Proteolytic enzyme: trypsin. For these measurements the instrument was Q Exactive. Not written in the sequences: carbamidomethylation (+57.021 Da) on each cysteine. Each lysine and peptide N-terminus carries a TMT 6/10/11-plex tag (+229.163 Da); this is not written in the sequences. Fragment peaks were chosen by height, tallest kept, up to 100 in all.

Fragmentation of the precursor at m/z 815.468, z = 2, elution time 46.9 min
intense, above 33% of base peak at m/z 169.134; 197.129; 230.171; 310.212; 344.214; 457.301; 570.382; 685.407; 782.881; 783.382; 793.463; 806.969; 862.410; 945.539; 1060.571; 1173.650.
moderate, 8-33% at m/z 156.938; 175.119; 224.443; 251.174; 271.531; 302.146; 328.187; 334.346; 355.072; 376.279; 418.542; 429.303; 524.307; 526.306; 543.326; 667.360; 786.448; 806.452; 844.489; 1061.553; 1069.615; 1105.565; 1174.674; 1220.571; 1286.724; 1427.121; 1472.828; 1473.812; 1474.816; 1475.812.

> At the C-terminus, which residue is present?
Arginine, R.

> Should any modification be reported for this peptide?
No, there is none to report.

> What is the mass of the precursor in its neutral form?
Computed: 1628.921 Da. Method: (m/z − 1.00728) × 2.

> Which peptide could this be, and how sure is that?
NLIDTLSTPLTGR, probability 0.99

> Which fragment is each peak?
y1: 175.119
y5: 543.326
y8: 844.489
y9: 945.539
y10: 1060.571
y11: 1173.650
y12: 1286.724
b1: 344.214
b2: 457.301
b3: 570.382
b4: 685.407
b8-H2O: 1069.615
a2: 429.303
parent-NH3^2: 806.969
intact tag: 230.171

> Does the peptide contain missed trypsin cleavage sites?
None were missed.

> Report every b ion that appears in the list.
b1, b2, b3 and b4.

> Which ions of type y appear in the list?
y1, y5, y8, y9, y10, y11 and y12.

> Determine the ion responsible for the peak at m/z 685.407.
m/z 685.407 represents b4, namely the first 4 residues (NLID), charge 1+.